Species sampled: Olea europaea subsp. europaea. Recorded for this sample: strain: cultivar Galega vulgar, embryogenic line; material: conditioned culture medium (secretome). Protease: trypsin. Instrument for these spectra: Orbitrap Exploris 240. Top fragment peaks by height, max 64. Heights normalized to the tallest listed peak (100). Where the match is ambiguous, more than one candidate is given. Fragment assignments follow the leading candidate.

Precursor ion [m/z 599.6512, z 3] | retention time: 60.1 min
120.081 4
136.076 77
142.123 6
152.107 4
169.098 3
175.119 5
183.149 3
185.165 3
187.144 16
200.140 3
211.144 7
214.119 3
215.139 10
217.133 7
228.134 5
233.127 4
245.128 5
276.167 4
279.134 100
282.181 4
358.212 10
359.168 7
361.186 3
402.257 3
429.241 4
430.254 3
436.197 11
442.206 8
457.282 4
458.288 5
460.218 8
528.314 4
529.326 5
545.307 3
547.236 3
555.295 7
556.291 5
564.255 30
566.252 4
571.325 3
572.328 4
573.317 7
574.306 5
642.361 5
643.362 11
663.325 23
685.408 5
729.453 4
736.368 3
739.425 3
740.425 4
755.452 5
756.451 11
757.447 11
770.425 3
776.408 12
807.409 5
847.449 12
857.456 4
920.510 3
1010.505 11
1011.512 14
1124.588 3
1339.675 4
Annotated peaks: y1 +R at 175.119 | y2 +T at 276.167 | y3 +C(cam) at 436.197 | y4 +Q at 564.255 | y5 +V at 663.325 | y6 +L at 776.408 | y7 +A at 847.449 | y8 +Y at 1010.505 | b2 +LT at 215.139 | b5-18 at 555.295 | a2 at 187.144 | int PFN at 359.168 | int TPFN at 460.218 | int PFNTLY at 736.368 | immonium F at 120.081 | immonium Y at 136.076
Best match: LTPFNTLYALVQC(cam)TR (prob. 99%)
Formula: C81H129N21O23S; Precursor error: +1.5 ppm; Bond coverage: 9 of 14; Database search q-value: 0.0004; Stretches of unproven order: L1-T2, P3-L7